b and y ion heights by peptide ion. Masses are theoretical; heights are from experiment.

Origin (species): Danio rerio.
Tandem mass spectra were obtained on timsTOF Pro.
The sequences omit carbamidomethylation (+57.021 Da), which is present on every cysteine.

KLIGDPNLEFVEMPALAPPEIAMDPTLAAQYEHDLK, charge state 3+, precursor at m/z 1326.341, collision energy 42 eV
412.292; 55 "b4" / 512.283; 44 "y4" / 527.319; 55 "b5" / 641.325; 55 "y5" / 693.357; 29 "y12++"
743.884; 33 "b13++" / 827.929; 85 "b15++" / 851.499; 21 "b8" / 919.990; 79 "b17++" / 968.516; 82 "b18++"
1003.484; 100 "y8" / 1070.025; 71 "y19++" / 1173.624; 55 "b22++" / 1246.130; 42 "y23++" / 1296.658; 76 "b24++"
1486.761; 18 "b13"

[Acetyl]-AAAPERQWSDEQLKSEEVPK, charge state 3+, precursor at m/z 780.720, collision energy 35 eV
244.166; 99 "y2" / 256.129; 79 "b3" / 319.666; 12 "b6++" / 343.234; 12 "y3" / 353.182; 81 "b4"
408.727; 100 "y7++" / 465.269; 57 "y8++" / 472.277; 31 "y4" / 482.225; 49 "b5" / 529.298; 87 "y9++"
593.819; 16 "y10++" / 601.319; 56 "y5" / 638.326; 25 "b6" / 651.333; 52 "y11++" / 688.351; 42 "y6"
694.849; 64 "y12++" / 766.384; 52 "b7" / 787.888; 40 "y13++" / 816.446; 31 "y7" / 952.464; 43 "b8"
994.490; 18 "y16++" / 999.464; 53 "b17++" / 1043.016; 34 "y17++" / 1048.998; 44 "b18++" / 1057.589; 29 "y9"
1114.053; 62 "y19++" / 1154.522; 13 "b10" / 1301.658; 32 "y11"

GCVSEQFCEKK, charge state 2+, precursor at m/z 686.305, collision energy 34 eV
218.059; 16 "b2" / 275.208; 98 "y2" / 317.128; 23 "b3" / 404.160; 79 "b4" / 404.250; 38 "y3"
533.202; 70 "b5" / 564.281; 38 "y4" / 661.261; 88 "b6" / 711.349; 100 "y5" / 839.408; 36 "y6"
968.451; 45 "y7" / 1055.483; 88 "y8" / 1097.403; 20 "b9" / 1154.551; 75 "y9"

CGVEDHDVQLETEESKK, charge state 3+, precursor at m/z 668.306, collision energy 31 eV
317.128; 100 "b3" / 362.240; 36 "y3" / 407.145; 68 "b7++" / 491.282; 39 "y4" / 520.709; 82 "b9++"
561.197; 47 "b5" / 620.325; 35 "y5" / 721.373; 47 "y6" / 779.373; 15 "y13++" / 813.283; 89 "b7"
843.894; 18 "y14++" / 850.415; 23 "y7" / 893.429; 56 "y15++" / 912.352; 52 "b8" / 921.939; 48 "y16++"
963.499; 44 "y8" / 1091.558; 30 "y9" / 1190.626; 15 "y10" / 1282.537; 14 "b11"

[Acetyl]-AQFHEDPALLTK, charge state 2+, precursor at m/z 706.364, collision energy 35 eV
242.114; 23 "b2" / 248.160; 15 "y2" / 361.245; 43 "y3" / 389.182; 20 "b3" / 474.329; 27 "y4"
526.241; 53 "b4" / 545.366; 5 "y5" / 642.419; 88 "y6" / 655.283; 23 "b5" / 757.445; 19 "y7"
770.310; 100 "b6" / 867.363; 11 "b7" / 886.488; 41 "y8" / 938.400; 49 "b8" / 1023.547; 31 "y9"
1051.484; 37 "b9" / 1164.568; 11 "b10" / 1170.615; 11 "y10" / 1265.616; 3 "b11"

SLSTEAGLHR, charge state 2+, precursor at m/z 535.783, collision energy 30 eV
312.178; 11 "y2" / 425.262; 60 "y3" / 482.283; 11 "y4" / 553.320; 46 "y5" / 589.283; 14 "b6"
682.363; 25 "y6" / 783.411; 100 "y7" / 870.443; 14 "y8"

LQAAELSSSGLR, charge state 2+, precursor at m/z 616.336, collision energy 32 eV
242.150; 6 "b2" / 313.187; 29 "b3" / 384.224; 18 "b4" / 432.257; 40 "y4" / 513.267; 17 "b5"
519.289; 42 "y5" / 606.321; 100 "y6" / 626.351; 22 "b6" / 713.383; 32 "b7" / 719.405; 55 "y7"
848.447; 29 "y8" / 887.447; 10 "b9" / 919.484; 66 "y9" / 990.521; 50 "y10"

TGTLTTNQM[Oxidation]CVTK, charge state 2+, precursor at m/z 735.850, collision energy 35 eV
248.160; 13 "y2" / 260.124; 84 "b3" / 347.229; 28 "y3" / 373.208; 45 "b4" / 474.256; 52 "b5"
507.260; 50 "y4" / 575.304; 16 "b6" / 654.295; 62 "y5" / 689.346; 40 "b7" / 782.354; 66 "y6"
817.405; 17 "b8" / 896.396; 100 "y7" / 997.444; 60 "y8" / 1098.492; 48 "y9" / 1211.576; 20 "y10"
1223.539; 6 "b11" / 1324.587; 6 "b12"

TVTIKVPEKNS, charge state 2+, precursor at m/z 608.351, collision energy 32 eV
201.123; 9 "b2" / 302.171; 35 "b3" / 348.188; 24 "y3" / 415.255; 14 "b4" / 477.230; 8 "y4"
543.350; 7 "b5" / 574.283; 100 "y5" / 642.419; 82 "b6" / 673.352; 30 "y6" / 739.471; 2 "b7"
801.446; 20 "y7" / 868.514; 2 "b8" / 914.531; 11 "y8" / 996.609; 4 "b9" / 1015.578; 23 "y9"